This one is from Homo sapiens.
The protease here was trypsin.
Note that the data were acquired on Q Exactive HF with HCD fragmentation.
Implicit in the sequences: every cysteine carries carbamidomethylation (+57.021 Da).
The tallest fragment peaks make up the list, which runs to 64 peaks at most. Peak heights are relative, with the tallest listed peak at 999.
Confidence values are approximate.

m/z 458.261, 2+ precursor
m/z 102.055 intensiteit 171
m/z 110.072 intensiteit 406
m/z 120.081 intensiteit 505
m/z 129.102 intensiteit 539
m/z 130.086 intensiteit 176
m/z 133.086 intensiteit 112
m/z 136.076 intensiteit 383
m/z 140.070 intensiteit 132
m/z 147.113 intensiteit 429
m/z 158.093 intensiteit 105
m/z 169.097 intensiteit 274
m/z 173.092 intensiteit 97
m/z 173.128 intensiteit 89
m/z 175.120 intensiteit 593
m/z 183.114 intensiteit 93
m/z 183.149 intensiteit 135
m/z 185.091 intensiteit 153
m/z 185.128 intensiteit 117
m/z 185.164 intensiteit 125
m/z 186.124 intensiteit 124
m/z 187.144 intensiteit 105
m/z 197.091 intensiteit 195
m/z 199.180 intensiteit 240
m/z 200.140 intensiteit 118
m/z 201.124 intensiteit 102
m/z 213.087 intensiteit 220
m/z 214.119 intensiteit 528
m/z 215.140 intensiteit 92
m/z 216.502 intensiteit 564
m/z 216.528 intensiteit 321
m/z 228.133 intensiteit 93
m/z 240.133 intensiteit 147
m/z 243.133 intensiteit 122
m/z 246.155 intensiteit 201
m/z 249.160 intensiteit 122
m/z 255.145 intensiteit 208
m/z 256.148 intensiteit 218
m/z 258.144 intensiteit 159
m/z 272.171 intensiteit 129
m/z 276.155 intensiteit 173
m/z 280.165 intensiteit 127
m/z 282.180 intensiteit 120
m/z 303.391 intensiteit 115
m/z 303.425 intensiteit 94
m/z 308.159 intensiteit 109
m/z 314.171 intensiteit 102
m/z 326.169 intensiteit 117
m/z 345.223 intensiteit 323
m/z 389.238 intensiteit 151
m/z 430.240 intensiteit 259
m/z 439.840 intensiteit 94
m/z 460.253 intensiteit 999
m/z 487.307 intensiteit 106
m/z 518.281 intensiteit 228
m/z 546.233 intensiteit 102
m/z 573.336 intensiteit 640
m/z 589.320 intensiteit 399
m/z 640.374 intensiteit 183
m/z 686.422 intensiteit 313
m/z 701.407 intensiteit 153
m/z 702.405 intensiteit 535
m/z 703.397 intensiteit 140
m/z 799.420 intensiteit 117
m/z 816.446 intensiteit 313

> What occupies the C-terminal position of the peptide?
The residue is lysine (K).

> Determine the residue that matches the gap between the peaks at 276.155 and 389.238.
The two peaks differ by 113.083; this matches leucine or isoleucine (L/I), residue mass 113.084.

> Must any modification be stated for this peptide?
No.

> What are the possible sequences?
VNLAELEK - 99%

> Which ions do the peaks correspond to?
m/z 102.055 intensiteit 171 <imm(E)>
m/z 110.072 intensiteit 406 <unknown>
m/z 120.081 intensiteit 505 <unknown>
m/z 129.102 intensiteit 539 <y_1-H2O>
m/z 130.086 intensiteit 176 <y_1-NH3>
m/z 133.086 intensiteit 112 <unknown>
m/z 136.076 intensiteit 383 <unknown>
m/z 140.070 intensiteit 132 <unknown>
m/z 147.113 intensiteit 429 <y_1>
m/z 158.093 intensiteit 105 <unknown>
m/z 169.097 intensiteit 274 <unknown>
m/z 173.092 intensiteit 97 <unknown>
m/z 173.128 intensiteit 89 <unknown>
m/z 175.120 intensiteit 593 <unknown>
m/z 183.114 intensiteit 93 <unknown>
m/z 183.149 intensiteit 135 <unknown>
m/z 185.091 intensiteit 153 <unknown>
m/z 185.128 intensiteit 117 <unknown>
m/z 185.164 intensiteit 125 <unknown>
m/z 186.124 intensiteit 124 <a_2>
m/z 187.144 intensiteit 105 <unknown>
m/z 197.091 intensiteit 195 <b_2-NH3>
m/z 199.180 intensiteit 240 <unknown>
m/z 200.140 intensiteit 118 <unknown>
m/z 201.124 intensiteit 102 <unknown>
m/z 213.087 intensiteit 220 <unknown>
m/z 214.119 intensiteit 528 <b_2>
m/z 215.140 intensiteit 92 <unknown>
m/z 216.502 intensiteit 564 <unknown>
m/z 216.528 intensiteit 321 <unknown>
m/z 228.133 intensiteit 93 <unknown>
m/z 240.133 intensiteit 147 <unknown>
m/z 243.133 intensiteit 122 <unknown>
m/z 246.155 intensiteit 201 <unknown>
m/z 249.160 intensiteit 122 <unknown>
m/z 255.145 intensiteit 208 <unknown>
m/z 256.148 intensiteit 218 <unknown>
m/z 258.144 intensiteit 159 <y_2-H2O>
m/z 272.171 intensiteit 129 <unknown>
m/z 276.155 intensiteit 173 <y_2>
m/z 280.165 intensiteit 127 <unknown>
m/z 282.180 intensiteit 120 <unknown>
m/z 303.391 intensiteit 115 <unknown>
m/z 303.425 intensiteit 94 <unknown>
m/z 308.159 intensiteit 109 <unknown>
m/z 314.171 intensiteit 102 <int. LAE>
m/z 326.169 intensiteit 117 <unknown>
m/z 345.223 intensiteit 323 <unknown>
m/z 389.238 intensiteit 151 <y_3>
m/z 430.240 intensiteit 259 <unknown>
m/z 439.840 intensiteit 94 <unknown>
m/z 460.253 intensiteit 999 <unknown>
m/z 487.307 intensiteit 106 <unknown>
m/z 518.281 intensiteit 228 <y_4>
m/z 546.233 intensiteit 102 <unknown>
m/z 573.336 intensiteit 640 <unknown>
m/z 589.320 intensiteit 399 <y_5>
m/z 640.374 intensiteit 183 <unknown>
m/z 686.422 intensiteit 313 <unknown>
m/z 701.407 intensiteit 153 <unknown>
m/z 702.405 intensiteit 535 <y_6>
m/z 703.397 intensiteit 140 <unknown>
m/z 799.420 intensiteit 117 <y_7-NH3>
m/z 816.446 intensiteit 313 <y_7>